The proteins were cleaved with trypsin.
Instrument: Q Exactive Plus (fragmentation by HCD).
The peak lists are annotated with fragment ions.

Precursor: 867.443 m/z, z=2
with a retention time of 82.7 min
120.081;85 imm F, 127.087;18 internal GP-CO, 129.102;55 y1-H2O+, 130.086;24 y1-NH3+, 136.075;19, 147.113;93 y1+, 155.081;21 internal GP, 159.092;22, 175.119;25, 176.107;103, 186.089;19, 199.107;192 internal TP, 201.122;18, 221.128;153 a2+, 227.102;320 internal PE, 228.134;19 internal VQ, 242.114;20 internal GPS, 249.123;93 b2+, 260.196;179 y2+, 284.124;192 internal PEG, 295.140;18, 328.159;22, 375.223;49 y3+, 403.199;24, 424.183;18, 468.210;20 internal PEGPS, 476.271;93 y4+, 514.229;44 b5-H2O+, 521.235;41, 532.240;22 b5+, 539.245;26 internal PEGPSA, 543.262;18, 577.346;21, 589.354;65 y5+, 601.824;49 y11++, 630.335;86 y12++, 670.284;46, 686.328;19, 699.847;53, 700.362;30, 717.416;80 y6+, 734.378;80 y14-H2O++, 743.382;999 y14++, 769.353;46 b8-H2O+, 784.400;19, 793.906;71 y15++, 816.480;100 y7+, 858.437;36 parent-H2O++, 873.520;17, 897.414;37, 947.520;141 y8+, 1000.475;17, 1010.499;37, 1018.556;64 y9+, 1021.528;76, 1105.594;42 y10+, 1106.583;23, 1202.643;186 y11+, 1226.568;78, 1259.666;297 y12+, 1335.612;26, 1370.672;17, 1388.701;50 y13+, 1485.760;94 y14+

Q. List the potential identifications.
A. FTPEGPSAMVQITDLK - confident

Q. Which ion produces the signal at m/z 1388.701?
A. The signal at m/z 1388.701 is annotated y13+: the last 13 residues (EGPSAMVQITDLK), charge 1+.

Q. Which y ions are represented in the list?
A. y1, y2, y3, y4, y5, y6, y7, y8, y9, y10, y11, y12, y13, y14 and y15.

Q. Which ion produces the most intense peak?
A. m/z 743.382 is y14++: the last 14 residues (PEGPSAMVQITDLK), charge 2+.